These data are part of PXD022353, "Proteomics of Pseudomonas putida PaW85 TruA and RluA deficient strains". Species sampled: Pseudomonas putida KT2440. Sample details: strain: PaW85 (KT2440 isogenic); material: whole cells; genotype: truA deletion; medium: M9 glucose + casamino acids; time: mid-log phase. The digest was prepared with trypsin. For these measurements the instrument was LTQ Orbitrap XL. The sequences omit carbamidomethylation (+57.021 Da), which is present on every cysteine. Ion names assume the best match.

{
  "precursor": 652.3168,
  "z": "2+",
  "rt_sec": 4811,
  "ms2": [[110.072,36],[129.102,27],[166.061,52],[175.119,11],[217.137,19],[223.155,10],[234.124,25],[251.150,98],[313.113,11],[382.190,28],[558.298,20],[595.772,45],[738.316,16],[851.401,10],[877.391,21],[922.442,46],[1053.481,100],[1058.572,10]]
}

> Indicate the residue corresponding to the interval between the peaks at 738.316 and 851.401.
Peak-to-peak difference 113.085; matches leucine or isoleucine (L/I), residue mass 113.084.

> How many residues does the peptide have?
Length: 12 residues.

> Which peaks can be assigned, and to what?
| m/z | ion |
|---|---|
| 175.119 | y1 |
| 738.316 | y7 |
| 851.401 | y8 |
| 922.442 | y9 |
| 1053.481 | y10 |
| 595.772 | y11++ |
| 251.150 | b2 |
| 382.190 | b3 |
| 223.155 | a2 |
| 110.072 | H immonium |

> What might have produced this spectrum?
IHMALNSSGMSR
Confidence: firm

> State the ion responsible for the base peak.
m/z 1053.481 is due to y10, that is, the last 10 residues (MALNSSGMSR), charge 1+.

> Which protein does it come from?
Broad specificity amino-acid racemase (alr, Q88GJ9), residues 163 to 174.

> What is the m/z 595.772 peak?
m/z: 595.772 | Ion: y11++ | Description: the last 11 residues (HMALNSSGMSR), charge 2+

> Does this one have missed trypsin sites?
No missed sites.